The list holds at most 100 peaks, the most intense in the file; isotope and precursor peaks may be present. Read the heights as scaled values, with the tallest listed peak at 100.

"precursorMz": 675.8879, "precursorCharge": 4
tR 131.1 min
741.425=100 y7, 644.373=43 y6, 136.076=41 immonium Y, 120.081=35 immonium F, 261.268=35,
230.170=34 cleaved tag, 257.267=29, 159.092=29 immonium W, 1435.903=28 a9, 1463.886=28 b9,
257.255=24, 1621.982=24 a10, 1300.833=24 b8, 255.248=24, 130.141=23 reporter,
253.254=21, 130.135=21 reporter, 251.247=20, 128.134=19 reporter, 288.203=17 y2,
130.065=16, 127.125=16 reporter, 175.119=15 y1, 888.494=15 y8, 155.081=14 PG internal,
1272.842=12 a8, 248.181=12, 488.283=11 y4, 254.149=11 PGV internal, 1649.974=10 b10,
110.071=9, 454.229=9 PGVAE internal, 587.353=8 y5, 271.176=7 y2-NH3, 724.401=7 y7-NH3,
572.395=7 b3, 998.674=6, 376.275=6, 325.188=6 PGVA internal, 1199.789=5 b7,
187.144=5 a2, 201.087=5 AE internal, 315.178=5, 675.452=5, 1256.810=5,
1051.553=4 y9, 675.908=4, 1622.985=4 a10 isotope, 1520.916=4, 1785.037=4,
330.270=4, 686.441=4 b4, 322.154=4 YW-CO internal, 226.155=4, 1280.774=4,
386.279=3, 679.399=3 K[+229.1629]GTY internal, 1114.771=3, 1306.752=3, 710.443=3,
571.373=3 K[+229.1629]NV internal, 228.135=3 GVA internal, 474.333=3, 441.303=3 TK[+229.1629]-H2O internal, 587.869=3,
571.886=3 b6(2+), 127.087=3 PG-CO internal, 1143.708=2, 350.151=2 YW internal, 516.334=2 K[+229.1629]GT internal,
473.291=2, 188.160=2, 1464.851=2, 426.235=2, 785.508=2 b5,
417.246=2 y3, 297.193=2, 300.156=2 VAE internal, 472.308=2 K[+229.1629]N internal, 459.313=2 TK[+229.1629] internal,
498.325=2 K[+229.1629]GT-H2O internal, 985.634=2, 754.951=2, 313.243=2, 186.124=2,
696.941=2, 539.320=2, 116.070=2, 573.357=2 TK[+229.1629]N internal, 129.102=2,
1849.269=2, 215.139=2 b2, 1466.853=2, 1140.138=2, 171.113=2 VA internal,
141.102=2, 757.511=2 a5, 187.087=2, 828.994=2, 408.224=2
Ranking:
1. LTK[+229.1629]NVK[+229.1629]GTYWYFPGVAELR	very strong
Modified residues: a TMT 6/10/11-plex tag on K3 and a TMT 6/10/11-plex tag on K6
Matched intensity: 69%
Bonds covered: 17 of 18
Source protein: Dyp-type peroxidase C-terminal domain-containing protein (MGAL_10B038734, A0A8B6GYJ9)
Residues: 364-382
Neutral mass: 2699.522 Da
Order not fixed by the main ion series: L1-T2

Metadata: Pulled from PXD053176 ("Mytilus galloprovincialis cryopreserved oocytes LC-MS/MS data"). Source species: Mytilus galloprovincialis. Sample conditions: material: oocytes; multiplexed conditions: seawater control, DMSO 1.5 M, ethylene glycol 1.5 M, each cryoprotectant with flash freezing or monitored slow freezing; fraction: 8. Digestion protease: trypsin. Analysis was carried out on LTQ Orbitrap Elite.